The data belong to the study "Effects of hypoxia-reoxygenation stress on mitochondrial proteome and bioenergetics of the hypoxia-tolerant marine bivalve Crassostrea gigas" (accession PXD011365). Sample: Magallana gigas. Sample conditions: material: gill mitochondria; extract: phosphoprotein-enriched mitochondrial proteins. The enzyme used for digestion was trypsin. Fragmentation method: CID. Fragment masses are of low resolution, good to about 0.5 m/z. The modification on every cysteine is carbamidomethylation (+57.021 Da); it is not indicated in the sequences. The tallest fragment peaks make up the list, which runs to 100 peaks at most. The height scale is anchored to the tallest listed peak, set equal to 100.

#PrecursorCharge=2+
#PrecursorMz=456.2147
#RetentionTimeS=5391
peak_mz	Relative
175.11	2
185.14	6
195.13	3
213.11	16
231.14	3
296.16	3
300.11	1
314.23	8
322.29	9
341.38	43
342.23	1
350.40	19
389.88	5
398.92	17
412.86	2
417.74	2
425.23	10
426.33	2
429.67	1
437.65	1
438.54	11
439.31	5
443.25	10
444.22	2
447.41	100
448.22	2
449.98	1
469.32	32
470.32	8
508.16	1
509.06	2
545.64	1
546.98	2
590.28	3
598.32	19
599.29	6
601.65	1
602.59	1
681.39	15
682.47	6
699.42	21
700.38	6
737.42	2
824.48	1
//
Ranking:
1) DPTEFFR (99%)
Formula: C42H58N10O13 | Calculated monoisotopic mass: 910.4185 Da | Precursor mass error: -4.0 ppm | Bond coverage: 6 of 6 | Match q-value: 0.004 | Stretches of unproven order: none
Peak identities:
  447.41 p-H2O++
  341.38 y5-H2O++
  469.32 y3
  699.42 y5
  598.32 y4
  350.40 y5++
  398.92 y6++
  213.11 b2
  681.39 y5-H2O
  443.25 b4
  425.23 b4-H2O
  322.29 y2
  314.23 b3
  470.32 y3 isotope
  700.38 y5 isotope
  599.29 y4 isotope
  185.14 a2
  389.88 y6-H2O++
  296.16 b3-H2O
  590.28 b5
  195.13 b2-H2O
  175.11 y1
  426.33 b4-H2O isotope
  444.22 b4 isotope
  737.42 b6